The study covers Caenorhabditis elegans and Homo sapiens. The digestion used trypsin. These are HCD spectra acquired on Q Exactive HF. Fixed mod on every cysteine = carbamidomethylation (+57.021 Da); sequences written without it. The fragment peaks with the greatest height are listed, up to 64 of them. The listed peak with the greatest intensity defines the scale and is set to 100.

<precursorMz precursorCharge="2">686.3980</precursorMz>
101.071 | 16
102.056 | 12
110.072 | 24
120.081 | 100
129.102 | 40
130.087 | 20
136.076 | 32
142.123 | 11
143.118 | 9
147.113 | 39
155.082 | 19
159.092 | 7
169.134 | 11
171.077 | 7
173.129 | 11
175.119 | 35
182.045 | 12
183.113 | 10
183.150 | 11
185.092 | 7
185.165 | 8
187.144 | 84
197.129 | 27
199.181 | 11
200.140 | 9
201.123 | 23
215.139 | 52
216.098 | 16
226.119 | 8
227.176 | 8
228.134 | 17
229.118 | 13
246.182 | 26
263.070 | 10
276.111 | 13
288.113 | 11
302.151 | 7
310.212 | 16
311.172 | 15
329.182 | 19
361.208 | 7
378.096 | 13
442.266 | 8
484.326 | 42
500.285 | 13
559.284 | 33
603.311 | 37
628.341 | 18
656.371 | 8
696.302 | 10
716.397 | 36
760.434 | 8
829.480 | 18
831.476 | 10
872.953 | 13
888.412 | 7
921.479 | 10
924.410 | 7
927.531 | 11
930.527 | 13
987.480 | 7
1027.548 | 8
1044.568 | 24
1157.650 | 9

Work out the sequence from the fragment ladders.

Precursor record: m/z 686.3980 | charge 2+ | neutral mass 1370.781 Da.

y series, C-terminal residue first, counted from water plus a proton (19.018):
y1 147.113: +128.095 = K
y2 246.182: +99.069 = V
y3 361.208: +115.026 = D
y 603.311: +242.103 = a mass that would fit N + Q
y 716.397: +113.086 = L/I
y 829.480: +113.083 = L/I
y 930.527: +101.047 = T
y 1044.568: +114.041 = N
y 1157.650: +113.082 = L/I
From the last y ion to the intact peptide (MH+): 214.14 = a mass that would fit L/I + T

b series, read from the N-terminus, beginning at a proton (1.007):
b2 215.139: +214.132 = a mass that would fit L/I + T
b4 442.266: +227.127 = a mass that would fit A + R, or L/I + N, or Q + V

Putting the steps together: [gap 214.132]LNTLL[gap 242.103]DVK. This is not a full sequence. Read L as L or I.

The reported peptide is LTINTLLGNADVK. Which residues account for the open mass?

214.132 = LT (calculated 214.132)
242.103 = GNA (calculated 242.102)
The peptide's calculated mass is 1370.777 Da.

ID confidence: 0.99
Marked peaks: 147.113 -> y1, 246.182 -> y2, 361.208 -> y3, 603.311 -> y6, 716.397 -> y7, 829.480 -> y8, 930.527 -> y9, 1044.568 -> y10, 1157.650 -> y11, 215.139 -> b2, 442.266 -> b4, 129.102 -> y1-18, 130.087 -> y1-17, 1027.548 -> y10-17, 197.129 -> b2-18, 310.212 -> b3-18, 187.144 -> a2, 311.172 -> TIN-18 internal, 329.182 -> TIN internal